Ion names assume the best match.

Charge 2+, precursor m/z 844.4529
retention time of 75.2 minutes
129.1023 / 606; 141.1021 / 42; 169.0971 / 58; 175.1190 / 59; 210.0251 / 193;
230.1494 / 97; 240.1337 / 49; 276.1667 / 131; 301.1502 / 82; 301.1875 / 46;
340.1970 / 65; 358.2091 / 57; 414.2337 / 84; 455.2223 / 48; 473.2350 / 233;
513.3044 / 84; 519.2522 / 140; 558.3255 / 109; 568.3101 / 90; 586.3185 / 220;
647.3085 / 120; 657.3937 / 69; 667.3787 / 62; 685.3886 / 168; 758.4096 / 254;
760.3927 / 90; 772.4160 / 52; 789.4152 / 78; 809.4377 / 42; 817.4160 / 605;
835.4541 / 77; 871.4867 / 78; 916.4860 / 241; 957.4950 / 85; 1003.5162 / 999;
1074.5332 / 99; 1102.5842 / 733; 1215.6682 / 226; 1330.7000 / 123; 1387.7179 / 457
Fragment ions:
175.1190  y1 +R
276.1667  y2 +T
519.2522  y5 +GGE
647.3085  y6 +Q
760.3927  y7 +L
817.4160  y8 +G
916.4860  y9 +V
1003.5162  y10 +S
1102.5842  y11 +V
1215.6682  y12 +I
1330.7000  y13 +D
1387.7179  y14 +G
758.4096  y15^2 +K
301.1875  b3 +ATK
358.2091  b4 +G
473.2350  b5 +D
586.3185  b6 +I
685.3886  b7 +V
772.4160  b8 +S
871.4867  b9 +V
340.1970  b4-H2O
455.2223  b5-H2O
568.3101  b6-H2O
667.3787  b7-H2O
558.3255  a6
657.3937  a7
835.4541  parent-H2O^2
230.1494  int TK
301.1502  int KGD
414.2337  int KGDI
Proposed peptides:
* ATKGDIVSVGLQGGETR: 99%
Formula: C70H122N22O26
Monoisotopic mass: 1686.8901 Da
Intensity explained: 81%
Backbone bonds with an ion: 13 of 16
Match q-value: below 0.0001
Precursor neutral mass: 1686.891 Da

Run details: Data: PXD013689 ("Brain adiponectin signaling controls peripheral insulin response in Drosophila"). The biological material was derived from Drosophila melanogaster. Sample details: material: whole larvae lysate; extract: anti-Myc immunoprecipitation. The protein sample was treated with trypsin for digestion. What were the spectra measured on? Q Exactive.